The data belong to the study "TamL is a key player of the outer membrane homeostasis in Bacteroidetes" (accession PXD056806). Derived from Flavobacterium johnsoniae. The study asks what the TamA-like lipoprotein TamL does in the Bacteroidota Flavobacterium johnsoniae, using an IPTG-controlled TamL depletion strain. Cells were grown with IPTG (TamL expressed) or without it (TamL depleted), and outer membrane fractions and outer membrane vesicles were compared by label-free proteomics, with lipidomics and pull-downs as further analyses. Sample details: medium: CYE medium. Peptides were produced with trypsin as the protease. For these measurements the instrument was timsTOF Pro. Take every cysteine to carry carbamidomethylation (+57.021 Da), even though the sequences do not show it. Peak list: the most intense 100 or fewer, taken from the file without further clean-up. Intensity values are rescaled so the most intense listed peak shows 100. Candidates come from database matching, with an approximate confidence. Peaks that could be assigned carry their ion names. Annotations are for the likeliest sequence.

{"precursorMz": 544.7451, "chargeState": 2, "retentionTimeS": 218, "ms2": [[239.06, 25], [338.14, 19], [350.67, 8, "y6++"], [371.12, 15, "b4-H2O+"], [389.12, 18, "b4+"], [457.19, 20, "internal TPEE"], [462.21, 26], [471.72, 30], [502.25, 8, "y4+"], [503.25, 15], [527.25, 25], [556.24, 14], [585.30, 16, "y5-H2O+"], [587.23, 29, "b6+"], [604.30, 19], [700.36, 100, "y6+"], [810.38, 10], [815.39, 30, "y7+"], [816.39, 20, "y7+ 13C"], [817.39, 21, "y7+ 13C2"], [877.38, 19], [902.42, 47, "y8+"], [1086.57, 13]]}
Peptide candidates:
  GESDPTPEEK | 90%
PTMs: none
Molecular formula: C44H69N11O21
Precursor error: +8.0 ppm
Matched intensity: 61%
Backbone bonds with an ion: 4 of 9
Protein's organism: Flavobacterium johnsoniae
Residues whose order the peaks leave open: G1-E2, P5-T6, P7-K10